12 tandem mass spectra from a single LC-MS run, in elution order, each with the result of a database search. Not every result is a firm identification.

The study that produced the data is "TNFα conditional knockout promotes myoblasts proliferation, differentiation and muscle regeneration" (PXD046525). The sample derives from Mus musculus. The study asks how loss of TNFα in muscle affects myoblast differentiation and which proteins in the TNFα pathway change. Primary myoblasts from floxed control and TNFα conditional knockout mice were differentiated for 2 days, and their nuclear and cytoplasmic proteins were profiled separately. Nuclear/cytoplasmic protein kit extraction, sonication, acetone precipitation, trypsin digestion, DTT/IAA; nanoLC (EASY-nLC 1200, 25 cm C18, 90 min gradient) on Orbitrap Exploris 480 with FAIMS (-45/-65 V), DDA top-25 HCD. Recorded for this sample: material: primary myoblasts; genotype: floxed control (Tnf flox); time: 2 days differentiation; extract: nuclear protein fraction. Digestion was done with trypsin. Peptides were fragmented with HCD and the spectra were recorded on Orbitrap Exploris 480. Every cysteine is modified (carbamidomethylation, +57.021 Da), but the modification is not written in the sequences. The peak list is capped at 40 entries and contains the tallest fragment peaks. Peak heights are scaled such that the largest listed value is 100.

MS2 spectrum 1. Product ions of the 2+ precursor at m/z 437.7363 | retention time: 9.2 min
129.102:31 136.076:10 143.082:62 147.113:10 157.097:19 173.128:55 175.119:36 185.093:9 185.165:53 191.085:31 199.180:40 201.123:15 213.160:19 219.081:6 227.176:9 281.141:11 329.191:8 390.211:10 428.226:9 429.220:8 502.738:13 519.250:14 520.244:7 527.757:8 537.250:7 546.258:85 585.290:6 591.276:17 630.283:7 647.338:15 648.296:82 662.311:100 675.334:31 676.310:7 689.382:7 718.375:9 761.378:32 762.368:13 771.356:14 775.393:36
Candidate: IVAAETDR
Reliability: 90%
Next best: nothing close
Calculated mass: 873.4556 Da; Explained intensity: 28%; Bonds covered: 4 of 7
Labelled peaks:
129.102 31 unassigned
136.076 10 unassigned
143.082 62 unassigned
147.113 10 unassigned
157.097 19 unassigned
173.128 55 unassigned
175.119 36 y1+
185.093 9 unassigned
185.165 53 a2+
191.085 31 unassigned
199.180 40 unassigned
201.123 15 unassigned
213.160 19 b2+
219.081 6 unassigned
227.176 9 unassigned
281.141 11 unassigned
329.191 8 unassigned
390.211 10 unassigned
428.226 9 unassigned
429.220 8 p-NH3++
502.738 13 unassigned
519.250 14 unassigned
520.244 7 unassigned
527.757 8 unassigned
537.250 7 unassigned
546.258 85 unassigned
585.290 6 unassigned
591.276 17 y5+
630.283 7 unassigned
647.338 15 unassigned
648.296 82 unassigned
662.311 100 y6+
675.334 31 unassigned
676.310 7 unassigned
689.382 7 unassigned
718.375 9 unassigned
761.378 32 y7+
762.368 13 unassigned
771.356 14 unassigned
775.393 36 unassigned

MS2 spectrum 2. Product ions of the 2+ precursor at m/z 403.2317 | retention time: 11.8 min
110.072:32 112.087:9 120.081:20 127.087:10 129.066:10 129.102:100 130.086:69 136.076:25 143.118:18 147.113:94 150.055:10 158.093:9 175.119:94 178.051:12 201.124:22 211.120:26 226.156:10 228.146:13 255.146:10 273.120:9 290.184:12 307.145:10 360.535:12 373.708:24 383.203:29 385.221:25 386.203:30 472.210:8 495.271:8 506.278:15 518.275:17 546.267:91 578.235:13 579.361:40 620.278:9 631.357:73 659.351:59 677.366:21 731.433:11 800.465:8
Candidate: ARSGSSLK
Reliability: 30%
Next best: nothing close
Labelled peaks:
110.072 32 unassigned
112.087 9 imm(R-NH3)
120.081 20 unassigned
127.087 10 unassigned
129.066 10 unassigned
129.102 100 y1-H2O+
130.086 69 y1-NH3+
136.076 25 unassigned
143.118 18 unassigned
147.113 94 y1+
150.055 10 unassigned
158.093 9 unassigned
175.119 94 unassigned
178.051 12 unassigned
201.124 22 unassigned
211.120 26 b2-NH3+
226.156 10 unassigned
228.146 13 b2+
255.146 10 unassigned
273.120 9 unassigned
290.184 12 unassigned
307.145 10 unassigned
360.535 12 unassigned
373.708 24 unassigned
383.203 29 unassigned
385.221 25 unassigned
386.203 30 unassigned
472.210 8 unassigned
495.271 8 unassigned
506.278 15 unassigned
518.275 17 unassigned
546.267 91 b6+
578.235 13 unassigned
579.361 40 unassigned
620.278 9 unassigned
631.357 73 unassigned
659.351 59 b7+
677.366 21 unassigned
731.433 11 unassigned
800.465 8 unassigned

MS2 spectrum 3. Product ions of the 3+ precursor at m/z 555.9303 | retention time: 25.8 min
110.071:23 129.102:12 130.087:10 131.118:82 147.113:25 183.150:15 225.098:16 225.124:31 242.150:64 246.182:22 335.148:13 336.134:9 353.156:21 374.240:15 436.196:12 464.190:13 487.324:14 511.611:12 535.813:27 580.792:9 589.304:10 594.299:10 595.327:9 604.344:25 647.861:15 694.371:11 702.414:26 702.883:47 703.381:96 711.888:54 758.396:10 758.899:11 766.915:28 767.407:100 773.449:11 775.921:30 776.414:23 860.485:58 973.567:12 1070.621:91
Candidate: no peptide assigned
Part of the spectrum fits: LQQSHPLSASQIQVK, charge 3, m/z 555.31; its peaks: y1+ at 147.113; b2+ at 242.150; y2+ at 246.182; y3+ at 374.240; y4+ at 487.324; b5+ at 594.299; y6+ at 702.414; y7+ at 773.449; y8+ at 860.485; y9+ at 973.567; y10+ at 1070.621

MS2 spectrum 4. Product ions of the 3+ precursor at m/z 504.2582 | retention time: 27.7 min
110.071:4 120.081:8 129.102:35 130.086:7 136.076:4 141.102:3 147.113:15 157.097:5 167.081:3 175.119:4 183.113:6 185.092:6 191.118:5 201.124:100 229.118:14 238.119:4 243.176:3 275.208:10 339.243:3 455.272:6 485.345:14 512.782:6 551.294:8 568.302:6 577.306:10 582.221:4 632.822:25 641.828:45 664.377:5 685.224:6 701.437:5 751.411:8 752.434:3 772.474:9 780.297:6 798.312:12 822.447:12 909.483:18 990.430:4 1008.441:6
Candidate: unidentified

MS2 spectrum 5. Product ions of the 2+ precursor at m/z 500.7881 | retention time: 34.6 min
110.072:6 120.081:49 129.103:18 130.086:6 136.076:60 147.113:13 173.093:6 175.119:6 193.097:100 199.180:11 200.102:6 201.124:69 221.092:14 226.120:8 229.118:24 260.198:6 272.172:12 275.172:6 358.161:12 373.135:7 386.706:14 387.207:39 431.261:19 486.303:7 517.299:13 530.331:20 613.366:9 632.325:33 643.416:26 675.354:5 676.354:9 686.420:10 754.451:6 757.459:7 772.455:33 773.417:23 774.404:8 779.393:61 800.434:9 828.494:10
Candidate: LDEVVGLQK
Reliability: 65%
Next best: nothing close
Labelled peaks:
110.072 6 unassigned
120.081 49 unassigned
129.103 18 y1-H2O+
130.086 6 y1-NH3+
136.076 60 unassigned
147.113 13 y1+
173.093 6 unassigned
175.119 6 unassigned
193.097 100 unassigned
199.180 11 unassigned
200.102 6 unassigned
201.124 69 a2+
221.092 14 unassigned
226.120 8 unassigned
229.118 24 b2+
260.198 6 unassigned
272.172 12 unassigned
275.172 6 y2+
358.161 12 b3+
373.135 7 unassigned
386.706 14 unassigned
387.207 39 unassigned
431.261 19 unassigned
486.303 7 unassigned
517.299 13 unassigned
530.331 20 unassigned
613.366 9 unassigned
632.325 33 unassigned
643.416 26 y6+
675.354 5 unassigned
676.354 9 unassigned
686.420 10 unassigned
754.451 6 y7-H2O+
757.459 7 unassigned
772.455 33 y7+
773.417 23 unassigned
774.404 8 unassigned
779.393 61 unassigned
800.434 9 unassigned
828.494 10 unassigned

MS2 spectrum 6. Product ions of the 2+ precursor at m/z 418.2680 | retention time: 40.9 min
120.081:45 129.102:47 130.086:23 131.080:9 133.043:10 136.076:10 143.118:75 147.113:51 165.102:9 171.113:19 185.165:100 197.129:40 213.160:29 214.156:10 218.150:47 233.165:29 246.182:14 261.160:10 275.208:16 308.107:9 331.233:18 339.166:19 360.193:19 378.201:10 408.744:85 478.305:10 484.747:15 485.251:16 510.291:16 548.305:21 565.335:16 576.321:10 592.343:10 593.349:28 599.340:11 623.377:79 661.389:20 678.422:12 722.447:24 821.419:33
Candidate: LVLTYVK
Reliability: 90%
Next best: nothing close
Calculated mass: 834.5215 Da; Explained intensity: 39%; Bonds covered: 5 of 6
Labelled peaks:
120.081 45 unassigned
129.102 47 y1-H2O+
130.086 23 y1-NH3+
131.080 9 unassigned
133.043 10 unassigned
136.076 10 imm(Y)
143.118 75 unassigned
147.113 51 y1+
165.102 9 unassigned
171.113 19 unassigned
185.165 100 a2+
197.129 40 unassigned
213.160 29 b2+
214.156 10 unassigned
218.150 47 unassigned
233.165 29 unassigned
246.182 14 y2+
261.160 10 unassigned
275.208 16 unassigned
308.107 9 unassigned
331.233 18 unassigned
339.166 19 unassigned
360.193 19 internal-LTY-H2O
378.201 10 internal-LTY
408.744 85 unassigned
478.305 10 unassigned
484.747 15 unassigned
485.251 16 unassigned
510.291 16 y4+
548.305 21 unassigned
565.335 16 unassigned
576.321 10 unassigned
592.343 10 unassigned
593.349 28 unassigned
599.340 11 unassigned
623.377 79 y5+
661.389 20 unassigned
678.422 12 unassigned
722.447 24 y6+
821.419 33 unassigned

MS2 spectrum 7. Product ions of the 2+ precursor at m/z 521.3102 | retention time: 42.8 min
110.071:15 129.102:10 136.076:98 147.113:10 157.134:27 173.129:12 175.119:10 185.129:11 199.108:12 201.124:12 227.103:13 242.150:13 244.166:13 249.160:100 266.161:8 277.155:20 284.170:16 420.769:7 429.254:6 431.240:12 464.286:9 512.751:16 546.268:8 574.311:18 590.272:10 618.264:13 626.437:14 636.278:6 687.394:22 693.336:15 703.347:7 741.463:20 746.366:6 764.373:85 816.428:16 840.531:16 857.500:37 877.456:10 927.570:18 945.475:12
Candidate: unassigned
Part of the spectrum fits: YIAFDFHK, charge 2, m/z 520.76; its peaks: y1+ at 147.113; b2+ at 277.155; y2+ at 284.170; y3+ at 431.240; y4+ at 546.268; y5+ at 693.336; y6+ at 764.373; y7+ at 877.456

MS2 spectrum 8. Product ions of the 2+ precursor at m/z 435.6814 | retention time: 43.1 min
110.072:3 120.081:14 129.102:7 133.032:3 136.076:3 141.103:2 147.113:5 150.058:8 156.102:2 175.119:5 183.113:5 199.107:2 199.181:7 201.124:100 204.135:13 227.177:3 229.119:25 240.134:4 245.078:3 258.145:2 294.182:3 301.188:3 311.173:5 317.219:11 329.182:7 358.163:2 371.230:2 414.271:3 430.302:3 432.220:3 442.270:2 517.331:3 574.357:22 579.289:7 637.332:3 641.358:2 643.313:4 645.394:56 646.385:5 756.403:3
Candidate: unassigned

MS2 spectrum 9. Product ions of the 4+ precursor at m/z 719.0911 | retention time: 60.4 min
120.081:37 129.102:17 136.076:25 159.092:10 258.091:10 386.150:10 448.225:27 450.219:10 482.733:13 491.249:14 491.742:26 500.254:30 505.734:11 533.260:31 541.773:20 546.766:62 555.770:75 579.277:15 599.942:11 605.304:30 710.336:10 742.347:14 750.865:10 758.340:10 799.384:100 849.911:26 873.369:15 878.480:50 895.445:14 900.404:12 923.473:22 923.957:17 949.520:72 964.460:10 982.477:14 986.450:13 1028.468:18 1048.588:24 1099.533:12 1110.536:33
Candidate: not identified

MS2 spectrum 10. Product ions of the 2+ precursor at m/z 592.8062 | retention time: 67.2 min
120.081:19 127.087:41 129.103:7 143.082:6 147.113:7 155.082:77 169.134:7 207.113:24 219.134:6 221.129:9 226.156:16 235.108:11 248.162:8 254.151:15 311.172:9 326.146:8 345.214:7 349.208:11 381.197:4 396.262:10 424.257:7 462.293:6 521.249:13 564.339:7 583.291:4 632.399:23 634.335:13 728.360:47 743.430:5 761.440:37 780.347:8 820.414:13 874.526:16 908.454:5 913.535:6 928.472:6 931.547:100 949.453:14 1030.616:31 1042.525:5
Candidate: not identified

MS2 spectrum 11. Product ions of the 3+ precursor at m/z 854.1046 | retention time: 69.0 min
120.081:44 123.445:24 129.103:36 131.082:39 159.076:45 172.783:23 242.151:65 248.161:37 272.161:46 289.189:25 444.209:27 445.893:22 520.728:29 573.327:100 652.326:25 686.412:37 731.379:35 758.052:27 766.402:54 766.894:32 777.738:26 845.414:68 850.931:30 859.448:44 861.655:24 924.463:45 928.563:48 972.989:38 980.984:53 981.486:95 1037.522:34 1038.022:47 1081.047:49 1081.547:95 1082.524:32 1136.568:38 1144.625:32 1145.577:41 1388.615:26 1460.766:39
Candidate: unassigned

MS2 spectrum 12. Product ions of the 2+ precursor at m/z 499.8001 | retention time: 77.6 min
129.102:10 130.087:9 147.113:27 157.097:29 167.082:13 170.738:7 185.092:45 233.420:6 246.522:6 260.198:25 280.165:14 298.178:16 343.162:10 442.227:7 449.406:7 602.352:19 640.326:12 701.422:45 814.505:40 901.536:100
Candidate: no peptide assigned